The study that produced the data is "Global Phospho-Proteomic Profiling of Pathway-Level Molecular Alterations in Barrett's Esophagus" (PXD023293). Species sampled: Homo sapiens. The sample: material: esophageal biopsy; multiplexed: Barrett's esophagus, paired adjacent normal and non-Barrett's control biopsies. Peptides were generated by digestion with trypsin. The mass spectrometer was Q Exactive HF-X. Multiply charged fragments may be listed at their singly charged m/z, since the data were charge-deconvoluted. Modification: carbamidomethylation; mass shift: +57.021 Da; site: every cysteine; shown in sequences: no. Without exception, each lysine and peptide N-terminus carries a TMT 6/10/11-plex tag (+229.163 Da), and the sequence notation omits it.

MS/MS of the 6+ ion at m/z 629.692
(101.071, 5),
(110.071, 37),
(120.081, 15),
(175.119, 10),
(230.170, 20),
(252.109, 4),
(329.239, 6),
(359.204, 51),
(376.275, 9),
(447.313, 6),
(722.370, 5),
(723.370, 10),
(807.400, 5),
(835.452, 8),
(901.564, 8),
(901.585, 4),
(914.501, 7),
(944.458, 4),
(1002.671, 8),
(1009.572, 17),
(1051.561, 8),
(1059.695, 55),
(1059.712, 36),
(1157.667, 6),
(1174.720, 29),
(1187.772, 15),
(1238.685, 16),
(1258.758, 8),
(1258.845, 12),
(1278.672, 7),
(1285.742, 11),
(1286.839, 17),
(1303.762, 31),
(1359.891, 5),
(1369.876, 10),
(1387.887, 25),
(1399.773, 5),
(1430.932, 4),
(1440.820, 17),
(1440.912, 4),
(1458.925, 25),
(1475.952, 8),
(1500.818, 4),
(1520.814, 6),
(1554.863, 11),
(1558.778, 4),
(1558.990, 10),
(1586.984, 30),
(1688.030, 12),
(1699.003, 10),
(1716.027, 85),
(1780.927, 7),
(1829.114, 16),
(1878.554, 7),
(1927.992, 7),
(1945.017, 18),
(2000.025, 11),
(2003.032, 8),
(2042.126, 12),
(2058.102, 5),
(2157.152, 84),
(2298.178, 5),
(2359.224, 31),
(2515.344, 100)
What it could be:
1. KKDQVTAQEIFQDNHEDGPTAKK, confident
Monoisotopic mass: 3772.1134 Da
Matched intensity: 58%
Protein match: X-ray repair cross-complementing protein 5 (XRCC5, P13010)
Precursor neutral mass: 3772.108 Da
Matched peaks: immonium Q (101.071); immonium H (110.071); immonium F (120.081); intact tag (230.170); int NH (252.109); y1 (376.275); y11++ (835.452); y5 (1002.671); y6 (1059.695); b3 (1059.712); y7 (1174.720); b4 (1187.772); a5 (1258.845); y8-H2O (1285.742); b5 (1286.839); y8 (1303.762); a6 (1359.891); b6-H2O (1369.876); b6 (1387.887); a7 (1430.932); y9 (1440.820); b7-H2O (1440.912); b7 (1458.925); b21++ (1520.814); y10 (1554.863); a8 (1558.990); b8 (1586.984); a9 (1688.030); b9-NH3 (1699.003); b9 (1716.027); y12-NH3 (1780.927); b10 (1829.114); y13-NH3 (1927.992); y13 (1945.017); y14 (2058.102); y16-NH3 (2298.178)